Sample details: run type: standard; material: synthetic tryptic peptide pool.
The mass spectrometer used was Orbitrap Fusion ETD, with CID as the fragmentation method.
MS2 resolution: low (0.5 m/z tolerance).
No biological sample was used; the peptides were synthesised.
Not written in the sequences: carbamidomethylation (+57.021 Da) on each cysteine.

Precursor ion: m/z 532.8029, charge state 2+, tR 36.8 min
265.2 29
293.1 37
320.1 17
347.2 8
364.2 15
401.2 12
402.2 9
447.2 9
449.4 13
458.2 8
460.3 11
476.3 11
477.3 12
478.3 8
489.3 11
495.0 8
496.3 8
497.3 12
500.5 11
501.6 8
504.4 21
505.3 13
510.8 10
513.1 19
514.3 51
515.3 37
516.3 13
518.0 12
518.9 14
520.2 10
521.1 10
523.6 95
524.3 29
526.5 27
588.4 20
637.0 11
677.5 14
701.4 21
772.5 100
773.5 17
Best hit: YEAIQLSLK
Chance of being right: 99%
Other candidates: n/a
PTMs: none
Elemental formula: C49H81N11O15
Precursor mass error: -0.1 ppm
Explained intensity: 46%
Backbone bonds with an ion: 5 of 8
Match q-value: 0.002
Order not shown by the fragments: Y1-E2, S7-K9
Explained peaks: 347.2 [y3]; 460.3 [y4]; 588.4 [y5]; 701.4 [y6]; 772.5 [y7]; 293.1 [b2]; 364.2 [b3]; 477.3 [b4]; 265.2 [a2]; 523.6 [precursor-H2O++]; 773.5 [y7 isotope]